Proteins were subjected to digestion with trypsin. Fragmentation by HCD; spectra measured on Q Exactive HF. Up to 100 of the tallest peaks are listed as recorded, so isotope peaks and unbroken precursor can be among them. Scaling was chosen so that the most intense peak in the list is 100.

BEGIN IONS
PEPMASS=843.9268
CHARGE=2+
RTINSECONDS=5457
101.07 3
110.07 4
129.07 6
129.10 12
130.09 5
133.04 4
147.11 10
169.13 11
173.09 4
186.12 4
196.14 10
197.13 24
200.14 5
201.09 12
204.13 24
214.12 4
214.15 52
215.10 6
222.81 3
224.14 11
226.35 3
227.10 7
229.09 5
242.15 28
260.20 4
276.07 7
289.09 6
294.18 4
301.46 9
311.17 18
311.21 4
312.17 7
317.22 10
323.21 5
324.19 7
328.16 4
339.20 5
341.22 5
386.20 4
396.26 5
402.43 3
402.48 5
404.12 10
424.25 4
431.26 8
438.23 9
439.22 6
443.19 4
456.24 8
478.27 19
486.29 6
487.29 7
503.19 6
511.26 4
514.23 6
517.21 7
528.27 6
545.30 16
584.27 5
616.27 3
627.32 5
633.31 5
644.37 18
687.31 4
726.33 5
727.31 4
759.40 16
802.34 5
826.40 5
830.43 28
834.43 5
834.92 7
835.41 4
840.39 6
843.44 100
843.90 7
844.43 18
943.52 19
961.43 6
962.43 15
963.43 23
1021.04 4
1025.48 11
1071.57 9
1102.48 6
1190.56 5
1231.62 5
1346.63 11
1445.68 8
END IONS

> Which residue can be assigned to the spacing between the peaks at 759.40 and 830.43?
Gap 71.03: alanine (A), residue mass 71.04.

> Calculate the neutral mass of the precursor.
1685.839 Da, from (m/z − 1.00728) × 2.

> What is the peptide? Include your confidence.
QIVDC(cam)QLADVNNIGK (0.99)

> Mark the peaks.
{"101.07": "a1", "129.10": "y1-H2O", "130.09": "y1-NH3", "133.04": "imm C(cam)", "147.11": "y1", "186.12": "y2-H2O", "204.13": "y2", "214.12": "int VN", "214.15": "a2", "215.10": "int VD", "224.14": "b2-H2O", "229.09": "int NN", "242.15": "b2", "276.07": "int DC(cam)", "289.09": "int C(cam)Q", "317.22": "y3", "323.21": "b3-H2O", "324.19": "b3-NH3", "328.16": "int VNN", "341.22": "b3", "404.12": "int DC(cam)Q", "431.26": "y4", "438.23": "b4-H2O", "439.22": "b4-NH3", "456.24": "b4", "517.21": "int DC(cam)QL", "528.27": "y5-NH3", "545.30": "y5", "616.27": "b5", "644.37": "y6", "726.33": "b6-H2O", "727.31": "b6-NH3", "759.40": "y7", "830.43": "y8", "834.92": "precursor-H2O++", "835.41": "precursor-H2O++ isotope", "840.39": "b7-NH3", "943.52": "y9", "1025.48": "b9-H2O", "1071.57": "y10", "1231.62": "y11", "1346.63": "y12", "1445.68": "y13"}

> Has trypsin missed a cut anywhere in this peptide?
No, none.

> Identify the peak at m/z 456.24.
The peak at m/z 456.24 belongs to b4, i.e. the first 4 residues (QIVD), charge 1+.

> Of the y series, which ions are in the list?
y1, y2, y3, y4, y5, y6, y7, y8, y9, y10, y11, y12 and y13.

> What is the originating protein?
Cytosol aminopeptidase (LAP3, P28839), residues 441 to 455; it is shared, with other genes numbering 4.